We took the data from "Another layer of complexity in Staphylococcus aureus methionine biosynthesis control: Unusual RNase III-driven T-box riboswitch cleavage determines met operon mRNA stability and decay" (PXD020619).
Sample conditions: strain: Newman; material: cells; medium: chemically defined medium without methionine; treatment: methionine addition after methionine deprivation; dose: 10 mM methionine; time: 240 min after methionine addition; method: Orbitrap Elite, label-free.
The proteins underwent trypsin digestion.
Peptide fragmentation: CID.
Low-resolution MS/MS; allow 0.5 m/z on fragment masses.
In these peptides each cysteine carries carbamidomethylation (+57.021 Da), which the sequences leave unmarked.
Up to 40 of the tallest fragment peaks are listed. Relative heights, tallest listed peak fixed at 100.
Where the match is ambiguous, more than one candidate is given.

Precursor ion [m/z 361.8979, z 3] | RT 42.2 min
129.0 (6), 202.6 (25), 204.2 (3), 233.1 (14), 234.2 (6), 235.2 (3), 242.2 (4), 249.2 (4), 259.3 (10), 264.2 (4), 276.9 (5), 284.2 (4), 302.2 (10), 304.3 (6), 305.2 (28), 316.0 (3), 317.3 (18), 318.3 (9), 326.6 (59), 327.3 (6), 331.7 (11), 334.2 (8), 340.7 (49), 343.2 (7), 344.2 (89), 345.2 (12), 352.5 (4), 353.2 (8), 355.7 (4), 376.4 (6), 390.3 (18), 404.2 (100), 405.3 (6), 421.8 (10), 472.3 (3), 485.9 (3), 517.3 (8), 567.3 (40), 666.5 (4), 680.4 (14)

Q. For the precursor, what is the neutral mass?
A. 1082.672 Da, which is the difference m/z − 1.00728 multiplied by 3.

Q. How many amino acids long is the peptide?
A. Residues: 10.

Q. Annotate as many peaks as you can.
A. 305.2 y3 +ASK, 404.2 y4 +V, 202.6 y4²⁺, 517.3 y5 +I, 259.3 y5²⁺, 421.8 y8²⁺ +PDL, 485.9 y9²⁺ +K, 242.2 b2 +LK, 567.3 b5 +PDL, 284.2 b5²⁺, 680.4 b6 +I, 340.7 b6²⁺, 390.3 b7²⁺ +V, 331.7 b6-H2O²⁺, 405.3 y4 isotope

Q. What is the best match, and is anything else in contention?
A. LKPDLIVASK, 99%

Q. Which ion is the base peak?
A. The peak at m/z 404.2 belongs to y4, i.e. the last 4 residues (VASK), charge 1+.

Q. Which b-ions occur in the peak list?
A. b2, b5, b6 and b7.

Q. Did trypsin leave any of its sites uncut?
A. No site was missed.